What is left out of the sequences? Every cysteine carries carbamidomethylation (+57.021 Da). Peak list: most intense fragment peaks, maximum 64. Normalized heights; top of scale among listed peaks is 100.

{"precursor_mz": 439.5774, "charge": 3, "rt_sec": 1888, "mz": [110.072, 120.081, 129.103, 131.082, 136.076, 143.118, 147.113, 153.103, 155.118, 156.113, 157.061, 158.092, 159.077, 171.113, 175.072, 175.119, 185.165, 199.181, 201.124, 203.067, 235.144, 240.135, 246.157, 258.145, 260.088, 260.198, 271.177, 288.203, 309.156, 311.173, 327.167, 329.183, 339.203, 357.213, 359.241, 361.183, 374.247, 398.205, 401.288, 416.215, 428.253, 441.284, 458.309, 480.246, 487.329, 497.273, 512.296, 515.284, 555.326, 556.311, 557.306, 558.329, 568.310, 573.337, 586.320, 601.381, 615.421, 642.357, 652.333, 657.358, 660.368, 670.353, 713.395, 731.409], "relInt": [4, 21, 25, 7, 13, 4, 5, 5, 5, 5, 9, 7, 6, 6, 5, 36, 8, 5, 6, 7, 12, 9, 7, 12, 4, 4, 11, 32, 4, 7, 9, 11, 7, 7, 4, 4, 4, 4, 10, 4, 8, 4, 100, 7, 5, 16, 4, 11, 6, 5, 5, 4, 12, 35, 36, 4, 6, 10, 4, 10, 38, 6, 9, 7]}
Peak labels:
  175.119 y1
  288.203 y2
  401.288 y3
  458.309 y4
  573.337 y5
  660.368 y6
  731.409 y7
  258.145 b2
  357.213 b3
  428.253 b4
  515.284 b5
  586.320 b6
  657.358 b7
  329.183 b7 2+
  158.092 y1-NH3
  271.177 y2-NH3
  441.284 y4-NH3
  555.326 y5-H2O
  556.311 y5-NH3
  642.357 y6-H2O
  713.395 y7-H2O
  240.135 b2-H2O
  339.203 b3-H2O
  497.273 b5-H2O
  568.310 b6-H2O
  558.329 a6
  131.082 internal-AS-CO
  143.118 internal-VA-CO
  159.077 internal-AS
  171.113 internal-VA
  175.072 internal-SD-CO
  203.067 internal-SD
  260.088 internal-SDG
Top hit: KEVASAASDGLLR
Probability: 0.99
Theoretical neutral mass: 1315.7096 Da
Error: +0.6 ppm
Protein match: Pleckstrin homology domain-containing family O member 2 (PLEKHO2, Q8TD55)
Position in protein: 160-172
Species: Homo sapiens
Neutral mass: 1315.710 Da

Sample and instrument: The sample was sourced from Homo sapiens. The experiment used HCD for fragmentation.